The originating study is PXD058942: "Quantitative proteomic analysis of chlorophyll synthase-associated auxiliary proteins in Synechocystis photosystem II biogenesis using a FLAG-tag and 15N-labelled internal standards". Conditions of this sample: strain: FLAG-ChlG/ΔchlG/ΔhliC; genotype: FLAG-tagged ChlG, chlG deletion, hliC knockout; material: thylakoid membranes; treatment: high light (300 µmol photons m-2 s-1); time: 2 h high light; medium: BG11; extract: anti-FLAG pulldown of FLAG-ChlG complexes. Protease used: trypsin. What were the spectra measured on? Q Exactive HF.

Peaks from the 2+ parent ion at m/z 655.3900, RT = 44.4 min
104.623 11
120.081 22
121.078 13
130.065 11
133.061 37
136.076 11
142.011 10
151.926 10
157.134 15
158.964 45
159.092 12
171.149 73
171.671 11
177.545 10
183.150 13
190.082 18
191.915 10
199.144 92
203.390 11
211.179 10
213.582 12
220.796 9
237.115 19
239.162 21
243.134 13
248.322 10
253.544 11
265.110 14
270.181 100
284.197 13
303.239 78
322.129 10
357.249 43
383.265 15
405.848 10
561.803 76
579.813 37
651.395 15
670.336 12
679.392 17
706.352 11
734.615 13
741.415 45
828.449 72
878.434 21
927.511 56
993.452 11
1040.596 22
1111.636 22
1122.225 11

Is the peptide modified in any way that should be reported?
None to report.

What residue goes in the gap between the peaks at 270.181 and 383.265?
The gap amounts to 113.084; the matching residue is leucine or isoleucine (L/I) at residue mass 113.084.

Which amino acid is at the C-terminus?
K, that is, lysine.

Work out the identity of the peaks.
357.249 [y3 +PIK], 741.415 [y7], 828.449 [y8 +S], 927.511 [y9 +V], 1040.596 [y10 +I], 1111.636 [y11 +A], 199.144 [b2 +VV], 270.181 [b3 +A], 383.265 [b4 +I], 171.149 [a2], 284.197 [int(VAI)]

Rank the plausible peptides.
VVAIVSPESAPIK, 99%

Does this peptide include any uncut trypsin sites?
The peptide contains none.